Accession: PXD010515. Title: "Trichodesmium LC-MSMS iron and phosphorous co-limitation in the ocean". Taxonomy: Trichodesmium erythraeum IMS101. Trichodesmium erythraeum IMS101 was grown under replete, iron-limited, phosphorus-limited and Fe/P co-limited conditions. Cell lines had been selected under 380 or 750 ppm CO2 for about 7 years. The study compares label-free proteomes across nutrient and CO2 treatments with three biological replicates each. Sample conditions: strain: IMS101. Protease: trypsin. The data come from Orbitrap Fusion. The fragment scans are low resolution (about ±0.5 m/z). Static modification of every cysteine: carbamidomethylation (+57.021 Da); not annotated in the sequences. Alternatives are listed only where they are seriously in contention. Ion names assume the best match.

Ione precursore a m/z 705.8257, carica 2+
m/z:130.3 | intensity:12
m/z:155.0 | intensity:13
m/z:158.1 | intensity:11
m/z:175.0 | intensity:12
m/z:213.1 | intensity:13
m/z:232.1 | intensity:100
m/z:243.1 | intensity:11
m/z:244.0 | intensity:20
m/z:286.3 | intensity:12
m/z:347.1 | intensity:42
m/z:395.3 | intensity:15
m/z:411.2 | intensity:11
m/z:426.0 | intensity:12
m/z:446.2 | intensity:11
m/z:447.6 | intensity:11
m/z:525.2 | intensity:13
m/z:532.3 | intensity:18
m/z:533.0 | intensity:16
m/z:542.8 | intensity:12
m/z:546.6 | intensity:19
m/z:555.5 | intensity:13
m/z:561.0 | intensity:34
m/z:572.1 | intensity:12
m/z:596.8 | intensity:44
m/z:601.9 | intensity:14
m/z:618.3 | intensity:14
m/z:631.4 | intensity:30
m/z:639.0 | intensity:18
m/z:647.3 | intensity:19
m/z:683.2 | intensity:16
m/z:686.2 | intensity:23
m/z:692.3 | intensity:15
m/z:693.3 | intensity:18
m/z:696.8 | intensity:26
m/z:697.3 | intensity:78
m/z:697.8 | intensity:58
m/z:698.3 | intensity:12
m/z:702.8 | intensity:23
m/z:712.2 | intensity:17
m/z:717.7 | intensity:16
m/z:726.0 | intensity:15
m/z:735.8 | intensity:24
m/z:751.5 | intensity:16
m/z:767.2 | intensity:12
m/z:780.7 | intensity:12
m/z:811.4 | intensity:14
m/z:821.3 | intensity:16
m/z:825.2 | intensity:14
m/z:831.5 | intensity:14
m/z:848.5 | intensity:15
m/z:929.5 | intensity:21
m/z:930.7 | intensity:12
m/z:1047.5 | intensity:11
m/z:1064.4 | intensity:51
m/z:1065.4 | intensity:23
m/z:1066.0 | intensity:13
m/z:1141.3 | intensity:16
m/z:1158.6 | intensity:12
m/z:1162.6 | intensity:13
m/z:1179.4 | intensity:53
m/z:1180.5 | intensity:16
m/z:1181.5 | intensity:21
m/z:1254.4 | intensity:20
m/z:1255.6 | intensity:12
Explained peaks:
- y_1-NH3, 158.1
- y_1, 175.0
- y_2, 232.1
- y_3, 347.1
- b_6-H2O, 683.2
- y_6-NH3, 693.3
- precursor-H2O^2+, 696.8
- precursor-NH3^2+, 697.8
- y_7, 767.2
- b_7, 848.5
- b_9, 1064.4
- b_9 isotope, 1065.4
- b_10, 1179.4
- b_10 isotope, 1180.5
- y_11, 1254.4
- y_11 isotope, 1255.6
Match: RLENMGFTDDGR
Reliability: 0.99
Modified residues: none
Molecular formula: C57H91N19O21S
Mass error: +0.8 ppm
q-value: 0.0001
Protein: Photosystem II assembly protein Ycf48 (ycf48, Q10YT1)
Protein positions: 216-227
Species: Trichodesmium erythraeum
Neutral mass: 1409.637 Da
Order taken from the database: L2-M5, G6-F7, T8-D9